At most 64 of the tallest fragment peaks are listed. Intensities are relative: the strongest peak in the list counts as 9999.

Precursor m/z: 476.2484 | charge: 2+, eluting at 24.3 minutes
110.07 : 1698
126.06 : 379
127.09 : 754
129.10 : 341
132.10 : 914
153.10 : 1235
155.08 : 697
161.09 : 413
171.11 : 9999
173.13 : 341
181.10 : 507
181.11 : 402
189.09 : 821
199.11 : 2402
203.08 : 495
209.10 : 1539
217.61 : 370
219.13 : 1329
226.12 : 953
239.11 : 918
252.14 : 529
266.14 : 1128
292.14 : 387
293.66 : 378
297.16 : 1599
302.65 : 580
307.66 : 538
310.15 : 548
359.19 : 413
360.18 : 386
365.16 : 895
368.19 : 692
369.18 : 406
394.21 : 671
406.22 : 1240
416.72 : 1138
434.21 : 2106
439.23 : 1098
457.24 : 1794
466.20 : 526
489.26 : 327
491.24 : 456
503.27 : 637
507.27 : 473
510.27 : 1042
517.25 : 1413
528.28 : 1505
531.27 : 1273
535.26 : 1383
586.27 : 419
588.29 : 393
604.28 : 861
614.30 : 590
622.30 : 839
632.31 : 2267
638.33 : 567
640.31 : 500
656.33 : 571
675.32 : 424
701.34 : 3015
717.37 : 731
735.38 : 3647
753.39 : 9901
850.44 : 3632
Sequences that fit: {"TPPQAHTSL": "99%"}
Formula: C41H66N12O14
Error: +0.1 ppm
Bonds covered: 8 of 8
From protein: NACHT, LRR and PYD domains-containing protein 1 (NLRP1, Q9C000)
Protein's organism: Homo sapiens
Precursor neutral mass: 950.482 Da
Marked peaks: imm H = 110.07, y1 = 132.10, internal TS-CO = 161.09, a2 = 171.11, b2-H2O = 181.10, internal AH-CO = 181.11, internal TS = 189.09, b2 = 199.11, internal AH = 209.10, y2 = 219.13, internal PQ = 226.12, internal HT = 239.11, internal AHT-H2O = 292.14, internal PQA = 297.16, b6-H2O++ = 307.66, internal AHT = 310.15, y7-H2O++ = 368.19, internal PPQA = 394.21, y8-H2O++ = 416.72, internal PQAH = 434.21, y4-H2O = 439.23, y4 = 457.24, y5-H2O = 510.27, y5 = 528.28, internal PPQAH = 531.27, internal PQAHT = 535.26, b6-H2O = 614.30, internal PQAHTS = 622.30, b6 = 632.31, y6-H2O = 638.33, y6 = 656.33, y7-H2O = 735.38, y7 = 753.39, y8 = 850.44

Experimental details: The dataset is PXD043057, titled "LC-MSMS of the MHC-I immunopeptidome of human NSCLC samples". The specimen is from Homo sapiens. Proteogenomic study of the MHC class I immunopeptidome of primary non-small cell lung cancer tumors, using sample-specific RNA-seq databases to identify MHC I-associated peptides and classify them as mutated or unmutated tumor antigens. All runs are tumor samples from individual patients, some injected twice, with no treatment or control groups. Sample conditions: material: lung tumor tissue; clinical group: non-small cell lung carcinoma; extract: MHC class I immunoprecipitation (W6/32), eluted peptides. The peptides were measured without protease digestion. Instrument: orbitrap.